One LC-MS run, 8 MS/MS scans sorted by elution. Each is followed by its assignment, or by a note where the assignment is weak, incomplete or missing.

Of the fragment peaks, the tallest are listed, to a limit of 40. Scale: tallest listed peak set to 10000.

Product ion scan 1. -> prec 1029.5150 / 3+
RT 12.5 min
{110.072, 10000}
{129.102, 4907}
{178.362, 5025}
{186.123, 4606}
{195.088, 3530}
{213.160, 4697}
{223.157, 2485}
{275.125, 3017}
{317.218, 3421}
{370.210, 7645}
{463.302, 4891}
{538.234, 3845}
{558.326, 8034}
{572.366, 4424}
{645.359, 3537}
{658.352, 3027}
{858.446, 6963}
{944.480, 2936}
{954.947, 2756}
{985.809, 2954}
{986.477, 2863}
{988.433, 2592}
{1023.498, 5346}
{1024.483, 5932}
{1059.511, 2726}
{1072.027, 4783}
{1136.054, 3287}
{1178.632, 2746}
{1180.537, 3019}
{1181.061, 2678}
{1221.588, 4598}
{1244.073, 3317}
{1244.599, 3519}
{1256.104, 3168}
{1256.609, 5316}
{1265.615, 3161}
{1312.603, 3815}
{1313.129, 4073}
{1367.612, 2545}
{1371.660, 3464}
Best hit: IVIHHKGGQAHHGTQNPSQDQGNSPSGKGL - 0.90
Modifications: none
Theoretical neutral mass: 3085.5190 Da
Precursor mass error: +1.3 ppm
Intensity explained: 67%
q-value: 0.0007
Residues the ladder does not order: I1-V2, I3-H4, K6-H11, G13-N16, P17-Q19, G22-N23, P25-G27, K28-L30
Peak assignments:
ion	m/z
immonium H	110.072
internal-KG	186.123
internal-HG	195.088
b2+	213.160
internal-HH	275.125
y3+	317.218
internal-PSGK	370.210
b4+	463.302
y6+	558.326
y7+	645.359
b12++	658.352
b16++	858.446
y10+	944.480
y19++	954.947
precursor-H2O+++	1023.498
y11+	1059.511
b20++	1072.027
b21++	1136.054
b11+	1178.632
b23++	1221.588
y25++	1244.073
b24-H2O++	1256.104
y13-H2O+	1256.609
y26++	1312.603
y14+	1371.660

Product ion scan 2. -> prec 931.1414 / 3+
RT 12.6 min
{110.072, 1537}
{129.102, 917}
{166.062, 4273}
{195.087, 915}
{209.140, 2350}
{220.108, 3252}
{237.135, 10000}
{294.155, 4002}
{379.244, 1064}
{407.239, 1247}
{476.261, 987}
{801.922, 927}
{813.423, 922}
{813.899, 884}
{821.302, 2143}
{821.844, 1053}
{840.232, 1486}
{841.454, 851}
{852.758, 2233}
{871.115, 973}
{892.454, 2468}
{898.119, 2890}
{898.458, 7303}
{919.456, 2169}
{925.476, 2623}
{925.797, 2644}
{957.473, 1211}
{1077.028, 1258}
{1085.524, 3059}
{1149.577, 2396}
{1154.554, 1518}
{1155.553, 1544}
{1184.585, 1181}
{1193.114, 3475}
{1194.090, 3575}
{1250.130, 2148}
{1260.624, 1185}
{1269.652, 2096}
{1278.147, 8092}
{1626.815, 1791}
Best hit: VHGLSKEQTSVSGAQKGRKQGGSQSSY - 0.60
Peak assignments:
ion	m/z
immonium H	110.072
internal-HG	195.087
a2+	209.140
b2+	237.135
b3+	294.155
a4+	379.244
b4+	407.239
b5-H2O+	476.261
y26+++	898.119
y26+++ isotope	898.458
precursor-NH3+++	925.476
y21-NH3++	1077.028
y21++	1085.524
y22++	1149.577
y11+	1154.554
y11+ isotope	1155.553
y23-NH3++	1184.585
y25++	1278.147

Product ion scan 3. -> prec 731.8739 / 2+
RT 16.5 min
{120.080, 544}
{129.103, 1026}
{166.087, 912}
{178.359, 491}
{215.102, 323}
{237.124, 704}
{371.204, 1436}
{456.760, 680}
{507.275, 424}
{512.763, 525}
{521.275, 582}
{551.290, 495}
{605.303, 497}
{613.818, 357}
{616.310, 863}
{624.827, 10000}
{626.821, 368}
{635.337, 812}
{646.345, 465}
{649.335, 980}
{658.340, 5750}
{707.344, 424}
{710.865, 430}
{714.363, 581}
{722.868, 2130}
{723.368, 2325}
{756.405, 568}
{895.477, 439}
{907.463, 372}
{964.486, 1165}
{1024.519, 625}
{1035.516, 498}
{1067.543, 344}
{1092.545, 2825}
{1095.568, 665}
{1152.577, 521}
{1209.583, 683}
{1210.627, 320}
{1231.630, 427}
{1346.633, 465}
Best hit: VDRGAGSIREAGGAF - 0.99
Modifications: none
Theoretical neutral mass: 1461.7324 Da
Precursor mass error: +0.6 ppm
Intensity explained: 71%
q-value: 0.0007
Residues the ladder does not order: V1-D2, S7-I8, A11-G13
Peak assignments:
ion	m/z
immonium F	120.080
y1+	166.087
b2+	215.102
y2+	237.124
b3+	371.204
b9++	456.760
b10-NH3++	512.763
b10++	521.275
b13-NH3++	605.303
b13++	613.818
y13-NH3++	616.310
y13++	624.827
b14++	649.335
y7+	707.344
precursor-H2O++	722.868
precursor-NH3++	723.368
b8+	756.405
b9-NH3+	895.477
y9+	907.463
y10+	964.486
b10-NH3+	1024.519
y11+	1035.516
y12+	1092.545
b12-NH3+	1152.577
y13-NH3+	1231.630
y14-NH3+	1346.633

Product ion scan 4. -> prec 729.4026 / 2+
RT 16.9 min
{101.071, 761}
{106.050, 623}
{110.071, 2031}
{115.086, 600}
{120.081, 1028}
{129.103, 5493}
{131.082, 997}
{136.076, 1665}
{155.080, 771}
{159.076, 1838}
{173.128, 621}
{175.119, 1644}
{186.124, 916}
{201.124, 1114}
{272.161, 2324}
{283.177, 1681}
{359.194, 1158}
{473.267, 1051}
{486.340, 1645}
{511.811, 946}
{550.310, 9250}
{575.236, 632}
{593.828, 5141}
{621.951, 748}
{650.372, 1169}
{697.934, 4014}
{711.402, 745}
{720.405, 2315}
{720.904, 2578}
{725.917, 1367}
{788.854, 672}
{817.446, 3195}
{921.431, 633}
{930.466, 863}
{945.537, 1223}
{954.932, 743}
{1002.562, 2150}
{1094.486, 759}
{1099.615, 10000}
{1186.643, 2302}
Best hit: SALSPGKSEDVVLR - 0.99
Modifications: none
Theoretical neutral mass: 1456.7886 Da
Precursor mass error: +1.4 ppm
Intensity explained: 69%
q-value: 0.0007
Residues the ladder does not order: S1-A2, S8-D10, V11-L13
Peak assignments:
ion	m/z
a2+	131.082
internal-PG	155.080
b2+	159.076
internal-LS-CO	173.128
y1+	175.119
internal-GK	186.124
internal-LS	201.124
b3+	272.161
internal-PGK	283.177
b4+	359.194
y8++	473.267
y4+	486.340
y10++	550.310
y11++	593.828
y12++	650.372
precursor-H2O++	720.405
precursor-H2O++ isotope	720.904
y7+	817.446
y8+	945.537
y9+	1002.562
y10+	1099.615
y11+	1186.643

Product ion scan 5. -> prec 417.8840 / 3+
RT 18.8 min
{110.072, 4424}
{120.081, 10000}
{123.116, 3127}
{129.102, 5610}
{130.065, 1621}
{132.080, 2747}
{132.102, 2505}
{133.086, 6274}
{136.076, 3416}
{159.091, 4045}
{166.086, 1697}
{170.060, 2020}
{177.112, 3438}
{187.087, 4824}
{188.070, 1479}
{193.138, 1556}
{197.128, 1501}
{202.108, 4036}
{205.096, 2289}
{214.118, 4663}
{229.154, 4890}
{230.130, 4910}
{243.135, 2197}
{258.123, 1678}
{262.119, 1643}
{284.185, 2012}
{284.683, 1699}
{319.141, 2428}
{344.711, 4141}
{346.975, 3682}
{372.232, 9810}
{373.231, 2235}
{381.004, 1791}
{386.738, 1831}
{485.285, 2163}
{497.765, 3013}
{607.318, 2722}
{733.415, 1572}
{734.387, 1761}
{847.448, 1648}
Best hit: AWFNEKSKEL - 0.90
Modifications: none
Theoretical neutral mass: 1250.6295 Da
Precursor mass error: +0.5 ppm
Intensity explained: 24%
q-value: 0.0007
Residues the ladder does not order: A1-W2, E5-E9
Peak assignments:
ion	m/z
immonium F	120.081
y1+	132.102
immonium W	159.091
a2+	230.130
y2-H2O+	243.135
b2+	258.123
y8++	497.765
y6+	733.415
y7+	847.448

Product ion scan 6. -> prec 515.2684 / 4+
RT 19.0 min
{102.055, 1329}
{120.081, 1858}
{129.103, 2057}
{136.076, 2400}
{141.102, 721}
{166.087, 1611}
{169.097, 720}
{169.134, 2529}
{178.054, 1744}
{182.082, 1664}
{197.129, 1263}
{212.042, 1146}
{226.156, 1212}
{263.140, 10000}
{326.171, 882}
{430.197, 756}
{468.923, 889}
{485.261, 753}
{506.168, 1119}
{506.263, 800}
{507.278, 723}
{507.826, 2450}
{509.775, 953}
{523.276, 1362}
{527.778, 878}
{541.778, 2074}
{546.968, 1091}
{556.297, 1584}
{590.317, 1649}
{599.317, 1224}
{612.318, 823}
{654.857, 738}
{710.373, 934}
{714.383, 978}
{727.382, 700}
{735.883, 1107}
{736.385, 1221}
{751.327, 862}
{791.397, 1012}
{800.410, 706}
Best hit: APKHKEM[Oxidation]PFPKYPVEPF - 0.90
Modifications: oxidation on M7
Theoretical neutral mass: 2057.0445 Da
Precursor mass error: +0.0 ppm
Intensity explained: 58%
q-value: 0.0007
Residues the ladder does not order: A1-P2, K3-F9, P10-Y12
Peak assignments:
ion	m/z
immonium E	102.055
immonium F	120.081
immonium Y	136.076
a2+	141.102
y1+	166.087
b2+	169.097
internal-PV-CO	169.134
internal-PV	197.129
internal-PK	226.156
y2+	263.140
internal-PVE	326.171
b13+++	523.276
b9++	541.778
b14+++	556.297
b15+++	599.317
internal-PKYPVE	714.383
b12++	735.883
b12++ isotope	736.385

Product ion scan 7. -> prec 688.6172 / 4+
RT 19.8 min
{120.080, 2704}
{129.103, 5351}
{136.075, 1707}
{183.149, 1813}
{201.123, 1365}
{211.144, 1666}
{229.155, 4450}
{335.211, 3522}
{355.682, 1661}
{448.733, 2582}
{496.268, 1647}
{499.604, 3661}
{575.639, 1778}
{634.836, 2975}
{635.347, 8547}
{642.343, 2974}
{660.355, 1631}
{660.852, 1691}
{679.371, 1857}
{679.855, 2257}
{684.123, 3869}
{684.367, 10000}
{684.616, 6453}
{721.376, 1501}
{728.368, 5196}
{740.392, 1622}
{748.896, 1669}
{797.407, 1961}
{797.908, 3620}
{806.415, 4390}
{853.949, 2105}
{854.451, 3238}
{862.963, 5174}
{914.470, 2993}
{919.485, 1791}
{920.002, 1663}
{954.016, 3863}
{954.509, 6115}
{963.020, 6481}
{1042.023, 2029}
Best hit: QIRDNTVSIIDEEQLRGDRRQPL - 0.90
Modifications: none
Theoretical neutral mass: 2750.4424 Da
Precursor mass error: -1.0 ppm
Intensity explained: 68%
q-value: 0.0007
Residues the ladder does not order: Q1-T6, E13-D18, R19-Q21, P22-L23
Peak assignments:
ion	m/z
internal-TV	201.123
y2-H2O+	211.144
y2+	229.155
y5++	335.211
b6-H2O++	355.682
b8-H2O++	448.733
y12+++	499.604
y14+++	575.639
y16+++	642.343
precursor-H2O++++	684.123
y11++	684.367
b6+	728.368
y12-NH3++	740.392
y12++	748.896
y13-H2O++	797.407
y13-NH3++	797.908
y13++	806.415
y14-H2O++	853.949
y14-NH3++	854.451
y14++	862.963
b8+	914.470
y15++	919.485
y16-H2O++	954.016
y16-NH3++	954.509
y16++	963.020
b18++	1042.023

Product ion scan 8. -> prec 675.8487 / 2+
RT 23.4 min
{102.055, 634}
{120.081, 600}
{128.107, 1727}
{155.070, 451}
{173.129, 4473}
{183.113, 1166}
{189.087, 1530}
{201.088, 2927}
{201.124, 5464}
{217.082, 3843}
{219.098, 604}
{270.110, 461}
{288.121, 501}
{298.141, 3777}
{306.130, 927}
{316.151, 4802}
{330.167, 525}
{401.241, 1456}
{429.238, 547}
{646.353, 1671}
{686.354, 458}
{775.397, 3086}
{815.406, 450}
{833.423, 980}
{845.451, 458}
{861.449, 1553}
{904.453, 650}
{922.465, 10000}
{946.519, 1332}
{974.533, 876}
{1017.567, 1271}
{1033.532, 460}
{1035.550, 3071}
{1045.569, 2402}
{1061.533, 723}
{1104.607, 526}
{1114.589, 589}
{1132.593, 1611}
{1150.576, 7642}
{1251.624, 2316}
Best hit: VTDIFERIASEA - 0.99
Modifications: none
Theoretical neutral mass: 1349.6827 Da
Precursor mass error: +0.1 ppm
Intensity explained: 89%
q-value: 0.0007
Residues the ladder does not order: E11-A12
Peak assignments:
ion	m/z
immonium E	102.055
immonium F	120.081
a2+	173.129
b2-H2O+	183.113
internal-TD-CO	189.087
y2-H2O+	201.088
b2+	201.124
internal-TD	217.082
y2+	219.098
y3-H2O+	288.121
b3-H2O+	298.141
y3+	306.130
b3+	316.151
internal-TDI	330.167
a4+	401.241
b4+	429.238
y6+	646.353
y7+	775.397
b7+	861.449
y8-H2O+	904.453
y8+	922.465
b8+	974.533
y9+	1035.550
b9+	1045.569
a10+	1104.607
b10-H2O+	1114.589
b10+	1132.593
y10+	1150.576
y11+	1251.624

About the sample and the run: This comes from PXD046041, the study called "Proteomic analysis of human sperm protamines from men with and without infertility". Organism of origin: Homo sapiens. Sample details: material: sperm; extract: acid-extracted protamines, gel bands of protamine 1 and 2. Digestion: chymotrypsin. Instrument for these spectra: Orbitrap Fusion Lumos.